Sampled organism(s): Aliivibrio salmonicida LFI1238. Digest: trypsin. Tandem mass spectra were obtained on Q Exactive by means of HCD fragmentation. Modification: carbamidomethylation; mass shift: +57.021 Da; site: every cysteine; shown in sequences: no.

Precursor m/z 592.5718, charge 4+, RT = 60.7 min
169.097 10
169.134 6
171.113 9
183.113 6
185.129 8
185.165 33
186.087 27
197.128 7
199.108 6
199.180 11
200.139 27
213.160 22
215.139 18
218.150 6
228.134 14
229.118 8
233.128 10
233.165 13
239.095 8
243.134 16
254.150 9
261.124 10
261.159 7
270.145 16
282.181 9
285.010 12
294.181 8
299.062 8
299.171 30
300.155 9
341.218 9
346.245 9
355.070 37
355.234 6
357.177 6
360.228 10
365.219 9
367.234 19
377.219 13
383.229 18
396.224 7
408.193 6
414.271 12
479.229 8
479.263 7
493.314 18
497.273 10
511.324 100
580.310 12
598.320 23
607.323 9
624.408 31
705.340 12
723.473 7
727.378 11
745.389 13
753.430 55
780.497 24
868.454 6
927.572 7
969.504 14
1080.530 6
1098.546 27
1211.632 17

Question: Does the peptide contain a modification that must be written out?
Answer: No, none to report.

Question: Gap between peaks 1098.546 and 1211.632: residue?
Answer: It works out to 113.086, which fits leucine or isoleucine (L/I) (residue mass 113.084).

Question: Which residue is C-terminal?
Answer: K, lysine.

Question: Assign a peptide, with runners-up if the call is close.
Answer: TPAINTFIANLIETDPYFAKK, confident, 98%

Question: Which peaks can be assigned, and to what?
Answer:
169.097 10 unknown
169.134 6 unknown
171.113 9 a2
183.113 6 unknown
185.129 8 unknown
185.165 33 unknown
186.087 27 unknown
197.128 7 unknown
199.108 6 b2
199.180 11 unknown
200.139 27 unknown
213.160 22 unknown
215.139 18 unknown
218.150 6 unknown
228.134 14 unknown
229.118 8 unknown
233.128 10 unknown
233.165 13 unknown
239.095 8 unknown
243.134 16 unknown
254.150 9 unknown
261.124 10 unknown
261.159 7 unknown
270.145 16 b3
282.181 9 int(PAI)
285.010 12 unknown
294.181 8 unknown
299.062 8 unknown
299.171 30 int(AIN)
300.155 9 unknown
341.218 9 int(NLI)
346.245 9 y3
355.070 37 unknown
355.234 6 a4
357.177 6 unknown
360.228 10 unknown
365.219 9 b4-H2O
367.234 19 unknown
377.219 13 y6++
383.229 18 b4
396.224 7 int(PAIN)
408.193 6 int(PYF)
414.271 12 unknown
479.229 8 int(PYFA)
479.263 7 b5-H2O
493.314 18 y4
497.273 10 b5
511.324 100 unknown
580.310 12 b6-H2O
598.320 23 b6
607.323 9 int(PYFAK)
624.408 31 unknown
705.340 12 unknown
723.473 7 unknown
727.378 11 b7-H2O
745.389 13 b7
753.430 55 y6
780.497 24 unknown
868.454 6 y7
927.572 7 unknown
969.504 14 y8
1080.530 6 y9-H2O
1098.546 27 y9
1211.632 17 y10

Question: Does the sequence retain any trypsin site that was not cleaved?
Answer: missed=1; after K20.

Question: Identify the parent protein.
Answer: Bisucaberin biosynthesis protein C (bibC, B6EP94), residues 526 to 546.

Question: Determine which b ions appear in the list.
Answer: b2, b3, b4, b5, b6 and b7.

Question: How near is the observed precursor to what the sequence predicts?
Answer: Theory gives m/z 592.5703; the error is then +2.5 ppm.